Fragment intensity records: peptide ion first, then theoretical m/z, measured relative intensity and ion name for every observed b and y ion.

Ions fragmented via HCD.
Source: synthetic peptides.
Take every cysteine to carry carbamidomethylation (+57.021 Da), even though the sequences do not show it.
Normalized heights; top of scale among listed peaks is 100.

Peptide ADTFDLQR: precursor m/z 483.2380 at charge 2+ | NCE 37
894.432: 7 (y7)
779.405: 32 (y6)
678.357: 53 (y5)
531.289: 100 (y4)
416.262: 75 (y3)
339.682: 1 (y5++)
303.178: 17 (y2)
288.119: 9 (b3)
187.071: 31 (b2)
175.119: 35 (y1)

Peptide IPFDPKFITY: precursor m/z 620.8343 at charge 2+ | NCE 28
1127.577: 9 (y9)
1059.587: 6 (b9)
1030.524: 14 (y8)
958.540: 15 (b8)
883.456: 10 (y7)
845.456: 11 (b7)
768.429: 26 (y6)
698.387: 2 (b6)
671.376: 1 (y5)
564.292: 100 (y9++)
543.281: 1 (y4)
530.297: 7 (b9++)
515.766: 1 (y8++)
479.773: 2 (b8++)
473.239: 10 (b4)
423.231: 2 (b7++)
396.213: 1 (y3)
384.718: 1 (y6++)
358.213: 2 (b3)
283.129: 24 (y2)
211.144: 8 (b2)
182.081: 13 (y1)

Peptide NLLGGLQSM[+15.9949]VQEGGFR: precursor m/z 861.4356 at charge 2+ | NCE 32
1381.653: 27 (y13)
1154.526: 34 (y10)
1026.467: 36 (y9)
939.435: 13 (y8)
792.400: 25 (y7)
693.331: 30 (y6)
634.309: 10 (y11++)
565.273: 21 (y5)
455.261: 11 (b5)
436.230: 40 (y4)
341.218: 55 (b3)
322.187: 10 (y2)
228.134: 100 (b2)
175.119: 60 (y1)

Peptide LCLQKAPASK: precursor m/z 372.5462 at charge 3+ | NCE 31
729.425: 19 (y7)
515.265: 10 (b4)
501.774: 59 (y9++)
473.272: 40 (y5)
421.758: 9 (y8++)
402.235: 100 (y4)
387.206: 11 (b3)
365.216: 15 (y7++)
305.182: 25 (y3)
301.187: 49 (y6++)
274.122: 46 (b2)
237.140: 10 (y5++)
234.145: 57 (y2)
201.621: 35 (y4++)
147.113: 94 (y1)

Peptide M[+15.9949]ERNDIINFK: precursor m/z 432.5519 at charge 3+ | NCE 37
888.424: 1 (b7)
775.340: 6 (b6)
749.419: 1 (y6)
662.256: 54 (b5)
634.392: 5 (y5)
574.807: 2 (y9++)
547.229: 6 (b4)
521.308: 56 (y4)
510.285: 2 (y8++)
433.186: 2 (b3)
432.235: 1 (y7++)
408.224: 64 (y3)
331.632: 14 (b5++)
294.181: 100 (y2)
274.118: 1 (b4++)
261.158: 2 (y4++)
217.097: 10 (b3++)
147.113: 65 (y1)

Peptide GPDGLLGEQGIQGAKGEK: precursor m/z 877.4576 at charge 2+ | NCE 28
1599.834: 5 (y16)
1484.807: 3 (y15)
1427.785: 2 (y14)
1421.738: 6 (b15)
1314.701: 50 (y13)
1293.643: 3 (b14)
1222.606: 1 (b13)
1201.617: 100 (y12)
1165.585: 5 (b12)
1144.596: 14 (y11)
1037.526: 6 (b11)
1015.553: 20 (y10)
924.442: 3 (b10)
887.495: 36 (y9)
867.421: 9 (b9)
848.947: 6 (y17++)
830.473: 7 (y8)
804.405: 5 (b17++)
800.420: 7 (y16++)
742.907: 34 (y15++)
739.362: 9 (b8)
717.389: 19 (y7)
714.396: 5 (y14++)
711.373: 4 (b15++)
657.854: 15 (y13++)
610.320: 5 (b7)
601.312: 3 (y12++)
589.330: 30 (y6)
553.298: 30 (b6)
532.309: 6 (y5)
508.280: 7 (y10++)
461.272: 17 (y4)
440.214: 33 (b5)
333.177: 31 (y3)
327.130: 11 (b4)
276.155: 2 (y2)
270.108: 22 (b3)
155.081: 3 (b2)
147.113: 6 (y1)

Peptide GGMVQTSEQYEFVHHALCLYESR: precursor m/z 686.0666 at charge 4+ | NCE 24
1135.021: 27 (y18++)
1084.497: 21 (y17++)
1040.981: 13 (y16++)
976.460: 13 (y15++)
912.430: 29 (y14++)
832.725: 43 (y20+++)
830.899: 30 (y13++)
827.372: 25 (b21+++)
827.372: 25 (y6)
799.702: 96 (y19+++)
766.377: 26 (y12++)
757.016: 100 (y18+++)
723.334: 36 (y17+++)
667.341: 11 (y5)
643.309: 14 (y10++)
574.779: 7 (y9++)
554.268: 13 (y13+++)
554.257: 13 (y4)
473.218: 9 (b5)
391.194: 6 (y3)
345.159: 47 (b4)
262.151: 14 (y2)
246.091: 76 (b3)
175.119: 5 (y1)
115.050: 6 (b2)

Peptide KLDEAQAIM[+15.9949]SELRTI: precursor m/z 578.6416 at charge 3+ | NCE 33
1049.566: 2 (y9)
1016.508: 2 (b9)
978.529: 4 (y8)
869.473: 22 (b8)
865.445: 69 (y7)
756.389: 97 (b7)
751.388: 2 (b13++)
718.409: 100 (y6)
685.352: 38 (b6)
631.377: 23 (y5)
557.293: 25 (b5)
552.274: 1 (b10++)
508.758: 2 (b9++)
502.335: 49 (y4)
489.768: 4 (y8++)
486.256: 12 (b4)
435.240: 2 (b8++)
433.226: 7 (y7++)
389.251: 16 (y3)
378.698: 17 (b7++)
359.708: 1 (y6++)
357.213: 6 (b3)
343.179: 21 (b6++)
279.150: 2 (b5++)
242.186: 3 (b2)
233.150: 4 (y2)
132.102: 5 (y1)

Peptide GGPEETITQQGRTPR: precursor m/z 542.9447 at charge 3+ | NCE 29
756.892: 12 (y13++)
708.365: 58 (y12++)
643.844: 100 (y11++)
579.323: 76 (y10++)
571.236: 1 (b6)
528.799: 26 (y9++)
472.257: 19 (y8++)
470.188: 3 (b5)
421.733: 4 (y7++)
373.219: 1 (y3)
357.704: 1 (y6++)
341.146: 4 (b4)
272.172: 1 (y2)
212.103: 7 (b3)
175.119: 1 (y1)
115.050: 2 (b2)

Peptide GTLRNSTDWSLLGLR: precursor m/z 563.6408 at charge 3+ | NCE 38
1231.607: 3 (b11)
1118.522: 8 (b10)
1060.579: 1 (y9)
1031.490: 5 (b9)
959.531: 9 (y8)
845.411: 92 (b8)
844.504: 21 (y7)
765.923: 5 (y13++)
730.384: 8 (b7)
709.381: 3 (y12++)
658.425: 86 (y6)
629.337: 7 (b6)
571.393: 62 (y5)
559.765: 2 (b10++)
542.305: 8 (b5)
516.249: 4 (b9++)
458.309: 100 (y4)
428.262: 10 (b4)
423.209: 3 (b8++)
345.224: 81 (y3)
315.172: 1 (b6++)
288.203: 6 (y2)
229.658: 1 (y4++)
175.119: 46 (y1)
159.076: 7 (b2)

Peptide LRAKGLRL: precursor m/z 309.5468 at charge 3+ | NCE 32
657.441: 4 (y6)
639.430: 1 (b6)
586.404: 4 (y5)
526.346: 4 (b5)
469.325: 6 (b4)
458.309: 100 (y4)
407.275: 22 (y7++)
401.287: 20 (y3)
398.269: 1 (b7++)
341.230: 12 (b3)
329.224: 1 (y6++)
320.219: 1 (b6++)
293.705: 1 (y5++)
288.203: 36 (y2)
270.192: 49 (b2)
263.677: 3 (b5++)
235.166: 1 (b4++)
201.147: 2 (y3++)
135.600: 1 (b2++)
132.102: 2 (y1)